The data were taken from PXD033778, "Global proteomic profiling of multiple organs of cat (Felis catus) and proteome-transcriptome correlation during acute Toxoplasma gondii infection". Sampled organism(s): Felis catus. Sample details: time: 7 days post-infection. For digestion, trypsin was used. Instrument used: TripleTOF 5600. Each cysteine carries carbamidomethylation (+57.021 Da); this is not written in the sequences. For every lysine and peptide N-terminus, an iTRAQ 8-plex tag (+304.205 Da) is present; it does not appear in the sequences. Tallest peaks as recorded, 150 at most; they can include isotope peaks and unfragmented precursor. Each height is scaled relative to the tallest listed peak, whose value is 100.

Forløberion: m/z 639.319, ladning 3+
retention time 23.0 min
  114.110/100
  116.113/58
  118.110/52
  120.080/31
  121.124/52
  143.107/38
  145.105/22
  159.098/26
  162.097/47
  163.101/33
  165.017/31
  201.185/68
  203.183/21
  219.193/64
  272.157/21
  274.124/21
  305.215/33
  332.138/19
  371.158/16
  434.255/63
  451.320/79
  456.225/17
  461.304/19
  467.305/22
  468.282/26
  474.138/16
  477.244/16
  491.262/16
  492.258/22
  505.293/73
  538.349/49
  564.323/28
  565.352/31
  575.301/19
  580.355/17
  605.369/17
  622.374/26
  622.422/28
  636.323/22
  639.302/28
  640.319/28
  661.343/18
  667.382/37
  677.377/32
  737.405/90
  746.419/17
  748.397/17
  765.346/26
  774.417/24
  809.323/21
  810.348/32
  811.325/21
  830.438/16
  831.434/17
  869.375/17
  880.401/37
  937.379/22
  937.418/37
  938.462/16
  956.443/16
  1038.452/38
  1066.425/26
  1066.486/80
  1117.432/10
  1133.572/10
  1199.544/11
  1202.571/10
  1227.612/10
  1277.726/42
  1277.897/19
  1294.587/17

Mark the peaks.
{"114.110": "reporter ion", "116.113": "reporter ion", "118.110": "reporter ion", "434.255": "b1", "451.320": "y1", "505.293": "b2", "565.352": "y2", "622.374": "y3", "636.323": "b3", "737.405": "y4", "880.401": "b5", "937.418": "b6", "1066.486": "b7", "1133.572": "y8-18", "1294.587": "b9"}

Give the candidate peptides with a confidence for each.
{"EAMEDGEIDGNK": 0.99}

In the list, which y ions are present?
y1, y2, y3 and y4.

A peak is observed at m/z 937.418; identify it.
Identity of m/z 937.418: b6 - the first 6 residues (EAMEDG), charge 1+.

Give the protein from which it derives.
Nucleolin (NCL, A0ABI7ZIZ4), residues 672 to 683.

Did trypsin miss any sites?
No.